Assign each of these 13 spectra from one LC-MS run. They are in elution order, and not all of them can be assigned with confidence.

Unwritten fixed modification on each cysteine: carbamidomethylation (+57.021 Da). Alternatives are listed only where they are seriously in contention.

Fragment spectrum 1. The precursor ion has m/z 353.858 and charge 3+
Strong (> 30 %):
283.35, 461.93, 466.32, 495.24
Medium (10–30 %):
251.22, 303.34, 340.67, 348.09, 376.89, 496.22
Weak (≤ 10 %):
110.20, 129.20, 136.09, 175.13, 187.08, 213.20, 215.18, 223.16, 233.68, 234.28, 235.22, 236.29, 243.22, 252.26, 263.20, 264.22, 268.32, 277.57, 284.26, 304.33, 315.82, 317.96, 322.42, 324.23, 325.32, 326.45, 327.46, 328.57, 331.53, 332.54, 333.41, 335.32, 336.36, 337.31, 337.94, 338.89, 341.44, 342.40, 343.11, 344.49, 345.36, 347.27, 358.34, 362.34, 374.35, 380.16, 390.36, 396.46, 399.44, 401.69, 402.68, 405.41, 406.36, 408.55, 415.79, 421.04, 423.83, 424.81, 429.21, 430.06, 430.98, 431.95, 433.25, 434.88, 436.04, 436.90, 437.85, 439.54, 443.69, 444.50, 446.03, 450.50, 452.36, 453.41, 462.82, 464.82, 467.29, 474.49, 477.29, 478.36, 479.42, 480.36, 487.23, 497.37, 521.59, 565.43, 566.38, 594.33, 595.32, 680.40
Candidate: HIEDVYKR [moderate]; alternatively HLEDVYKR [very low]
Leucine and isoleucine cannot be told apart here.
Peak labels under the best match:
175.13: y1
303.34: y2
466.32: y3
283.35: y4^2
680.40: y5
340.67: y5^2
405.41: y6^2
461.93: y7^2
251.22: b2
380.16: b3
495.24: b4
594.33: b5
396.46: y6-18^2
223.16: a2
348.09: parent-18^3
136.09: imm Y
467.29: y3+i
496.22: b4+i
595.32: b5+i

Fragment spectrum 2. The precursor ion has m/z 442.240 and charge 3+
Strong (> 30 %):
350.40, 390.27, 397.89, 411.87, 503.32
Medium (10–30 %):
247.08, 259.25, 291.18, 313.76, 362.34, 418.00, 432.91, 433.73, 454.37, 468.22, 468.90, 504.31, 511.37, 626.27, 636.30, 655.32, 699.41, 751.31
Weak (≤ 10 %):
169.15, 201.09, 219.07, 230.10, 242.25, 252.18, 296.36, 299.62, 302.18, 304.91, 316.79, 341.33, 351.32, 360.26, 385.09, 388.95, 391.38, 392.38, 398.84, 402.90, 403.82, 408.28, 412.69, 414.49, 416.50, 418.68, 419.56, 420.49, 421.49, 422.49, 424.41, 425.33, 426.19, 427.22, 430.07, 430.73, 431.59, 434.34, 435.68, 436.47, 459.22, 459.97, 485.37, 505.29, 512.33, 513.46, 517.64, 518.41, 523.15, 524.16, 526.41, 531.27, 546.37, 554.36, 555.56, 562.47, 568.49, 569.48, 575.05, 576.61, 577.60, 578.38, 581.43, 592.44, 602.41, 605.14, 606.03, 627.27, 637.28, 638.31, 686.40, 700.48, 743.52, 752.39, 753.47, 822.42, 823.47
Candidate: TLHGGCPVLVGSK [very high]
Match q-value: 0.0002
Order taken from the database: T1-C6, G11-K13
Peak labels:
291.18: y3
390.27: y4
503.32: y5
602.41: y6
699.41: y7
350.40: y7^2
626.27: b6
313.76: b6^2
362.34: b7^2
822.42: b8
411.87: b8^2
468.22: b9^2
517.64: b10^2
391.38: y4+i
504.31: y5+i
627.27: b6+i
700.48: y7+i
823.47: b8+i

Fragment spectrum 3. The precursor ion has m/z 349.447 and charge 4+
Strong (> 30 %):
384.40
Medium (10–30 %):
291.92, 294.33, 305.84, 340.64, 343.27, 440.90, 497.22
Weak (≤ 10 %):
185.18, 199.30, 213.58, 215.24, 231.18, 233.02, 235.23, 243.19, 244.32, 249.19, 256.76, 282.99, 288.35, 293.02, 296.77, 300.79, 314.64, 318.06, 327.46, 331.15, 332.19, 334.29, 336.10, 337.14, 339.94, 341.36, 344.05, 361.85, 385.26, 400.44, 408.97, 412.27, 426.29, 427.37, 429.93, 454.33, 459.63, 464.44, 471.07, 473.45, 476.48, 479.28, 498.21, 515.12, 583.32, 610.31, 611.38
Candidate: EKGEALAIEHGIK [very high]
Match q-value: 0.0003
Order taken from the database: E1-A5, A7-I8, H10-K13
Peak labels:
454.33: y4
583.32: y5
384.40: y7^2
256.76: y7^3
440.90: y8^2
294.33: y8^3
314.64: b6^2
426.29: b4-18
497.22: b5-18
610.31: b6-18
305.84: b6-18^2
427.37: b4-18+i
611.38: b6-18+i

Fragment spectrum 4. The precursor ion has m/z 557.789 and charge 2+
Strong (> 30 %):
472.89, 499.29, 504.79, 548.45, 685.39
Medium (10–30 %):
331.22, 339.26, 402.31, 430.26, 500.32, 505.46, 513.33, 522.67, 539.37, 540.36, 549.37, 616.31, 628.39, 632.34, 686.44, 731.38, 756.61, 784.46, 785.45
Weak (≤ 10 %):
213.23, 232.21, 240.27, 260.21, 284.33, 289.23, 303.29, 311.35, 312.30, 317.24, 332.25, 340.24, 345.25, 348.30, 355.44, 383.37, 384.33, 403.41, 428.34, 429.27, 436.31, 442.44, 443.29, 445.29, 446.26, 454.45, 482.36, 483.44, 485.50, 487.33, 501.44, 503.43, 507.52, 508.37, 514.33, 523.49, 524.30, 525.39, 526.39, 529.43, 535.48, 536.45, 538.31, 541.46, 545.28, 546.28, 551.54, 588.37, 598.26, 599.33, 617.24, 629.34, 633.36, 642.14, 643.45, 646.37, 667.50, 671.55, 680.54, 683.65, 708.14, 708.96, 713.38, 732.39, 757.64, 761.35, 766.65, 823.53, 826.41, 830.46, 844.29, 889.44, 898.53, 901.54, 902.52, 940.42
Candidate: LGCVGEPLNR [very high]
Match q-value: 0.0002
Order taken from the database: L1-G2
Peak labels:
289.23: y2
402.31: y3
499.29: y4
628.39: y5
685.39: y6
784.46: y7
472.89: y8^2
331.22: b3
430.26: b4
487.33: b5
616.31: b6
713.38: b7
826.41: b8
940.42: b9
482.36: y4-17
598.26: b6-18
548.45: parent-18^2
403.41: y3+i
483.44: y4-17+i
500.32: y4+i
617.24: b6+i
629.34: y5+i
686.44: y6+i
785.45: y7+i

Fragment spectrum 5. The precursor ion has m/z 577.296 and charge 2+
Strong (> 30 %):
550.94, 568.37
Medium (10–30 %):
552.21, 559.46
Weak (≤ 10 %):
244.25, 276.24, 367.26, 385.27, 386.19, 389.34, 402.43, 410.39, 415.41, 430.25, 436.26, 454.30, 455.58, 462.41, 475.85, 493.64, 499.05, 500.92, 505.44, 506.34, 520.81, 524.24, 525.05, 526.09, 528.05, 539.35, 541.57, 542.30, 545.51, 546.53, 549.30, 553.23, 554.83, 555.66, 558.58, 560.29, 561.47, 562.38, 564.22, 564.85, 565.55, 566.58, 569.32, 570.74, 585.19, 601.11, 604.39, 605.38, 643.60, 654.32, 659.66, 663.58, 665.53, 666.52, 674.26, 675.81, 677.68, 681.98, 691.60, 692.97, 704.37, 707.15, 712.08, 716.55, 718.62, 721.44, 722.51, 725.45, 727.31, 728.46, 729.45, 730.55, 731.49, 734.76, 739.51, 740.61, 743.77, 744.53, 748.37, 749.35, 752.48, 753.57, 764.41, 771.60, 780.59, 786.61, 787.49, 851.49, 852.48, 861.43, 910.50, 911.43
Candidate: QDGTSLYITR [very high]
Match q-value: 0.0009
Order taken from the database: Q1-D2, G3-T4, T9-R10
Peak labels:
276.24: y2
389.34: y3
552.21: y4
665.53: y5
752.48: y6
910.50: y8
385.27: b4-17
748.37: b7-17
568.37: parent-18^2
553.23: y4+i
666.52: y5+i
749.35: b7-17+i
753.57: y6+i
911.43: y8+i

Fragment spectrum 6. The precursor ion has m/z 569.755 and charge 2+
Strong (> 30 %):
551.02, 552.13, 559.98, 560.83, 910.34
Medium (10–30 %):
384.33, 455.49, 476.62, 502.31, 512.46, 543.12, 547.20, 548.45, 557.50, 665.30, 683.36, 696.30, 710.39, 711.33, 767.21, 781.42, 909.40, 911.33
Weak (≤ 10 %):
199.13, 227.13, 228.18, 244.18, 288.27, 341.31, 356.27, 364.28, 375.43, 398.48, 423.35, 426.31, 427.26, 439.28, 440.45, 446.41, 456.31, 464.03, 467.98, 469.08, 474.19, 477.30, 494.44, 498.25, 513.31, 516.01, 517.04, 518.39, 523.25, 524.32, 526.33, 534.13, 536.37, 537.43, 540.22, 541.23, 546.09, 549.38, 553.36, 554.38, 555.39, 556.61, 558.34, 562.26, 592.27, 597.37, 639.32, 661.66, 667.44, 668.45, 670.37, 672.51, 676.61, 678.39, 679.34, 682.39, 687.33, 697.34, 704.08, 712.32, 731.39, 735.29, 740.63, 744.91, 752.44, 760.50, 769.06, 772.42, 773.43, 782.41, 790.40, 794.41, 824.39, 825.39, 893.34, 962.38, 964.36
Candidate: DNDEYDVLR [high]
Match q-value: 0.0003
Order taken from the database: D6-V7
Peak labels:
288.27: y2
502.31: y4
665.30: y5
794.41: y6
909.40: y7
455.49: y7^2
512.46: y8^2
474.19: b4
964.36: b8

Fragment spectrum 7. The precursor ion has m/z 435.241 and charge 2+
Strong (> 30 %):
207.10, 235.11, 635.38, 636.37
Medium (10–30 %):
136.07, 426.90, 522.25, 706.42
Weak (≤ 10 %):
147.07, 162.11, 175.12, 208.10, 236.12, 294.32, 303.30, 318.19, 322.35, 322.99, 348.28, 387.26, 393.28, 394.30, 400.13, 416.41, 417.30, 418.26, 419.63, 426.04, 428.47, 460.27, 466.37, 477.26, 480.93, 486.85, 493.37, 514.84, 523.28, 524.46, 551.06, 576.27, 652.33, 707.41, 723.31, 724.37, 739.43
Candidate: YALEVFK [very high]
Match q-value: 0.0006
Order taken from the database: none
Peak labels:
294.32: y2
393.28: y3
522.25: y4
635.38: y5
706.42: y6
235.11: b2
348.28: b3
477.26: b4
723.31: b6
207.10: a2
523.28: y4+i
636.37: y5+i
707.41: y6+i
724.37: b6+i

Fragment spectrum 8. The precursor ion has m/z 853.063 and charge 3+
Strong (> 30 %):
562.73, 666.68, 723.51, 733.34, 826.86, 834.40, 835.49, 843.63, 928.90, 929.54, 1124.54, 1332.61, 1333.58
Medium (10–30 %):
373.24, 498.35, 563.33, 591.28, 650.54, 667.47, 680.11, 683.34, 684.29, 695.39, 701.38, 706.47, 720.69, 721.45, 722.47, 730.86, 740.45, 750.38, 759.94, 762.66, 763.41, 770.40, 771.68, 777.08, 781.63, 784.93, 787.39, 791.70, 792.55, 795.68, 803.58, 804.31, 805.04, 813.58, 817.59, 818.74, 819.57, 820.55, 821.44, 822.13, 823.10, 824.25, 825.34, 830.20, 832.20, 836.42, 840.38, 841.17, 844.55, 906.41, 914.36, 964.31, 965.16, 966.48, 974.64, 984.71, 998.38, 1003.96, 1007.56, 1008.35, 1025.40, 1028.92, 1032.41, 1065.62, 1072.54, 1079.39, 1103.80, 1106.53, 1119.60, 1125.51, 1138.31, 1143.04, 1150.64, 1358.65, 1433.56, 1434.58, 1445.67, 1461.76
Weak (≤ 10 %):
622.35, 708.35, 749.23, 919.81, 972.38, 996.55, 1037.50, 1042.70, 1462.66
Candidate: EANVESAPAYSGEQPPSYESIFGK [high]
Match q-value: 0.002
Order taken from the database: E1-V4, E5-A7, P8-Y10, G12-Q14, P15-S17, Y18-E19, S20-K24
Peak labels:
843.63: y7
1124.54: y10
562.73: y10^2
763.41: y14^2
928.90: y17^2
1072.54: y20^2
701.38: b7
1032.41: b10
1119.60: b11
1433.56: b14
1003.96: b19^2
1106.53: y10-18
684.29: b7-17
844.55: y7+i
1125.51: y10+i
1434.58: b14+i

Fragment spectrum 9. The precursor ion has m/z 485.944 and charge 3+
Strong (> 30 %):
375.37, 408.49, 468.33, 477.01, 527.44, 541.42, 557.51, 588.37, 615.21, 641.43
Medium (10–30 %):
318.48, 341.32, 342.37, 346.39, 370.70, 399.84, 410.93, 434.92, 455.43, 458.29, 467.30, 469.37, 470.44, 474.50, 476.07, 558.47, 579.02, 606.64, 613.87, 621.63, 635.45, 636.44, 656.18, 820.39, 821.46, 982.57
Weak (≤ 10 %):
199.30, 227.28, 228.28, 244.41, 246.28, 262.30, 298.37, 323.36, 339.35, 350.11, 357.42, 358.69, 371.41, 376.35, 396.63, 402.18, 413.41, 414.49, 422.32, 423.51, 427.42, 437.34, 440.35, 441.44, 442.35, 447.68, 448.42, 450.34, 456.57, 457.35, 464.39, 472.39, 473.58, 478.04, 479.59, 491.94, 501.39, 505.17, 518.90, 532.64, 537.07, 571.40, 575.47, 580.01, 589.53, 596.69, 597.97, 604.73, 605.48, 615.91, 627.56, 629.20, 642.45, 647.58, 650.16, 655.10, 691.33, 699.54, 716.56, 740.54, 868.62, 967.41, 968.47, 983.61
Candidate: LLDIGEVQNVISR [very high]
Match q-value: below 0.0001
Order taken from the database: D3-I4, G5-E6, S12-R13
Peak labels:
262.30: y2
375.37: y3
474.50: y4
588.37: y5
716.56: y6
408.49: y7^2
501.39: y9^2
615.21: y11^2
227.28: b2
455.43: b4
740.54: b7
370.70: b7^2
868.62: b8
434.92: b8^2
982.57: b9
541.42: b10^2
597.97: b11^2
571.40: y5-17
437.34: b4-18
199.30: a2
641.43: b6 or b12^2
376.35: y3+i
589.53: y5+i

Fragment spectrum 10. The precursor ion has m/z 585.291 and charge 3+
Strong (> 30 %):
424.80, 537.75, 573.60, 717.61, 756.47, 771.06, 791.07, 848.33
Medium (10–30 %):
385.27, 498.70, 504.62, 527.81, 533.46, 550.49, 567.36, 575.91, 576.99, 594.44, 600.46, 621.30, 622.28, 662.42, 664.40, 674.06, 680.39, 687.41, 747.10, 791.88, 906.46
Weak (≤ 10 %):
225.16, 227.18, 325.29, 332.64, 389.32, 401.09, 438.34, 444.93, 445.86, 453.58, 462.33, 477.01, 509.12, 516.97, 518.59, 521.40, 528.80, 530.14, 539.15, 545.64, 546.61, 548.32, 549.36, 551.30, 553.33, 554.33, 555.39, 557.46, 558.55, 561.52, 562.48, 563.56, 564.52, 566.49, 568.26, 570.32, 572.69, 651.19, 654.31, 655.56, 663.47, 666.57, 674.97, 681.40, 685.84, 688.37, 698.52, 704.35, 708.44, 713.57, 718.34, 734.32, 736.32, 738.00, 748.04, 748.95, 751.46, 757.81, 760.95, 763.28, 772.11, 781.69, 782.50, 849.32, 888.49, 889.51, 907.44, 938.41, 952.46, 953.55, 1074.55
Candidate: EIPLNLPEPECWTR [very high]
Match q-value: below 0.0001
Order taken from the database: E1-I2, P3-N5, P7-E8, P9-C11, W12-R14
Peak labels:
462.33: y3
848.33: y6
424.80: y6^2
1074.55: y8
537.75: y8^2
594.44: y9^2
756.47: y12^2
567.36: b5
680.39: b6
906.46: b8
734.32: y5-17
662.42: b6-18
444.93: b8-18^2
568.26: b5+i
663.47: b6-18+i
681.40: b6+i
849.32: y6+i
907.44: b8+i

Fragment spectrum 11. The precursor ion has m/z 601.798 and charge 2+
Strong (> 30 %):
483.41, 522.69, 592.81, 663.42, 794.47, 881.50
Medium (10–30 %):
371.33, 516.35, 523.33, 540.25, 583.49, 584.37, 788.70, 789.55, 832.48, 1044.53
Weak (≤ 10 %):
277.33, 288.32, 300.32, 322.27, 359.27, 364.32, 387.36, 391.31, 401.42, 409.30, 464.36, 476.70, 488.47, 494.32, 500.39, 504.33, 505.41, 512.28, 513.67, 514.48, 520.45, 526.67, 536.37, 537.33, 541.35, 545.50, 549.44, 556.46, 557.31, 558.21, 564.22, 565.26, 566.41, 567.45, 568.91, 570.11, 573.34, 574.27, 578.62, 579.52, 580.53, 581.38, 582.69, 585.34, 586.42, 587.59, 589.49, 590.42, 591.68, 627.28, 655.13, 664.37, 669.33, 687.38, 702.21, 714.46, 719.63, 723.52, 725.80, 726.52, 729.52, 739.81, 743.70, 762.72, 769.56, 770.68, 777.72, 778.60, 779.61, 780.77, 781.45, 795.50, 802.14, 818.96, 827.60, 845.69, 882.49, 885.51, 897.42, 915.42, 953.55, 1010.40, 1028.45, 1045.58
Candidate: SAYSMFDLLR [very high]
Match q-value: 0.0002
Order taken from the database: S1-A2
Peak labels:
288.32: y2
401.42: y3
516.35: y4
663.42: y5
794.47: y6
881.50: y7
1044.53: y8
522.69: y8^2
322.27: b3
409.30: b4
540.25: b5
687.38: b6
915.42: b8
1028.45: b9
669.33: b6-18
897.42: b8-18
592.81: parent-18^2
541.35: b5+i
664.37: y5+i
795.50: y6+i
882.49: y7+i
1045.58: y8+i

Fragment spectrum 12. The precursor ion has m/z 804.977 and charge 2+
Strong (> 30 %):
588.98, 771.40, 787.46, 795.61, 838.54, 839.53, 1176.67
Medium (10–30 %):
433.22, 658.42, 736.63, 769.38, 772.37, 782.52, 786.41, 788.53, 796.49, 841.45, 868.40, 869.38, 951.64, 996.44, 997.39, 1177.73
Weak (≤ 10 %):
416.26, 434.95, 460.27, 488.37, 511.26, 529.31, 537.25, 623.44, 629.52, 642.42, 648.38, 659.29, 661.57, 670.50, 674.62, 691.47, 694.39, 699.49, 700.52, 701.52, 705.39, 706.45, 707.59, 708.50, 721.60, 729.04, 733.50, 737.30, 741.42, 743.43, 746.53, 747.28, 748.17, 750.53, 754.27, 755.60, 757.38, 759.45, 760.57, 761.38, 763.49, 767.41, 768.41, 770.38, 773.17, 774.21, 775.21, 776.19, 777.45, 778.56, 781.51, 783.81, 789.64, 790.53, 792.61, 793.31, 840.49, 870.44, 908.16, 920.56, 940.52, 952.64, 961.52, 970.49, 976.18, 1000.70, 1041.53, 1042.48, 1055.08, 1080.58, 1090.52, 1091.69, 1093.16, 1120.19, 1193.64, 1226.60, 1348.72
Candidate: FLGDPQIPVLLIQR [very high]
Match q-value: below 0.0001
Order taken from the database: F1-L2, G3-D4, P5-Q6, I12-R14
Peak labels:
416.26: y3
529.31: y4
642.42: y5
741.42: y6
838.54: y7
951.64: y8
1176.67: y10
588.98: y10^2
1348.72: y12
433.22: b4
658.42: b6
771.40: b7
868.40: b8
1080.58: b10
1193.64: b11
754.27: b7-17
743.43: a7
795.61: parent-18^2
659.29: b6+i
772.37: b7+i
839.53: y7+i
952.64: y8+i
1177.73: y10+i

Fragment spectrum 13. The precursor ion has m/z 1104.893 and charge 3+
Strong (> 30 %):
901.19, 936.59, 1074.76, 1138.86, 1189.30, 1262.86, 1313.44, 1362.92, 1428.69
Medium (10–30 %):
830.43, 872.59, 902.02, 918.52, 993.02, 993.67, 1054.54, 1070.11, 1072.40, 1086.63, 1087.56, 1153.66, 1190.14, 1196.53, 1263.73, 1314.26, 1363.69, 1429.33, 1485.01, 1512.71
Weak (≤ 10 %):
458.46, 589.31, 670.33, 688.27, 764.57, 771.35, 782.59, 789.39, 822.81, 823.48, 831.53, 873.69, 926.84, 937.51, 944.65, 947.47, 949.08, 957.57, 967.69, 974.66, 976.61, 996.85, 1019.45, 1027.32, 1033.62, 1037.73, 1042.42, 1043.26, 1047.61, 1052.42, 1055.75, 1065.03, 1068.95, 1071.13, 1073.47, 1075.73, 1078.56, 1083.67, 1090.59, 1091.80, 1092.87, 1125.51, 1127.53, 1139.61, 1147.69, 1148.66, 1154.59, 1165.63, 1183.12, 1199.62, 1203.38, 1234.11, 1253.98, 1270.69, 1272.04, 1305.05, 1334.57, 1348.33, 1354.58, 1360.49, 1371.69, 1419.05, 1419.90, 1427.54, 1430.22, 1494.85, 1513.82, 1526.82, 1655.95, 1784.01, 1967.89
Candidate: SEQLMVTFTAGYIAGVFCAIVSHPADTIVSK [very high]
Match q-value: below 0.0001
Order taken from the database: S1-Q3, A10-G11, F17-I20, S22-H23, P24-K31
Peak labels:
830.43: y8
1054.54: y10
1153.66: y11
822.81: y15^2
872.59: y16^2
901.19: y17^2
936.59: y18^2
993.02: y19^2
1074.76: y20^2
1138.86: y22^2
1189.30: y23^2
1262.86: y24^2
1313.44: y25^2
1362.92: y26^2
1428.69: y27^2
1485.01: y28^2
589.31: b5
688.27: b6
789.39: b7
1165.63: b11
1512.71: b14
670.33: b6-18
771.35: b7-18
918.52: b8-18
1019.45: b9-18
1090.59: b10-18
831.53: y8+i
1154.59: y11+i
1513.82: b14+i

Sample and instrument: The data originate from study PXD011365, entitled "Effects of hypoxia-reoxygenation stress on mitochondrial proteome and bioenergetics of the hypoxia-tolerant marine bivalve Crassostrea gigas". Taxonomy: Magallana gigas. Experimental condition: material: gill mitochondria; extract: phosphoprotein-enriched mitochondrial proteins. The digestion used trypsin. Acquired with CID fragmentation. The fragment scans are low resolution (about ±0.5 m/z).